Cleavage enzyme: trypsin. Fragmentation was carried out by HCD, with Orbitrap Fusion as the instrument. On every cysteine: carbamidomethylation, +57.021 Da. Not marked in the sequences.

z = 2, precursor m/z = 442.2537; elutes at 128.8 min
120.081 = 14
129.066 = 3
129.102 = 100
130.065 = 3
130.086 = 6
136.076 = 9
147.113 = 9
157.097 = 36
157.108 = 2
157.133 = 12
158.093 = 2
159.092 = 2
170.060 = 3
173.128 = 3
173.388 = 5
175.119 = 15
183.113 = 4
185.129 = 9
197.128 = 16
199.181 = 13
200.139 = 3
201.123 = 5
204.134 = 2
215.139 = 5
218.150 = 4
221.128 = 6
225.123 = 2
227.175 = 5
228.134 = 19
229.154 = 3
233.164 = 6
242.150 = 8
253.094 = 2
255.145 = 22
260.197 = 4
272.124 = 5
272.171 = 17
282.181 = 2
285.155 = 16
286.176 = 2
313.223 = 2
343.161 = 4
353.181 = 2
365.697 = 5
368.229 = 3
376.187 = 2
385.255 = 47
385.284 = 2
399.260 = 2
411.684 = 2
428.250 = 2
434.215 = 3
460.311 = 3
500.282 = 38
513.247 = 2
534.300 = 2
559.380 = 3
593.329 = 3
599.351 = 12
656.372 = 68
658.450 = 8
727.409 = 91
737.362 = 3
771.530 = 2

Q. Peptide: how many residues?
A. 8 residues in total.

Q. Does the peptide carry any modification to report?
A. Yes. To be listed: carbamylation on the N-terminus.

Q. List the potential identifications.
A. (carb)-IAGVDLPR
How sure: 0.90

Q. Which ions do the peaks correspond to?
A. 175.119 (y1) | 272.171 (y2) | 385.255 (y3) | 500.282 (y4) | 599.351 (y5) | 656.372 (y6) | 727.409 (y7) | 157.097 (b1) | 228.134 (b2) | 285.155 (b3) | 157.108 (y1-H2O) | 158.093 (y1-NH3) | 255.145 (y2-NH3) | 368.229 (y3-NH3) | 129.102 (a1) | 200.139 (a2) | 129.066 (int AG) | 272.124 (int GVD) | 343.161 (int AGVD)

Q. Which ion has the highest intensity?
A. The ion observed at m/z 129.102 is a1. It represents the first residue (I), charge 1+, minus CO.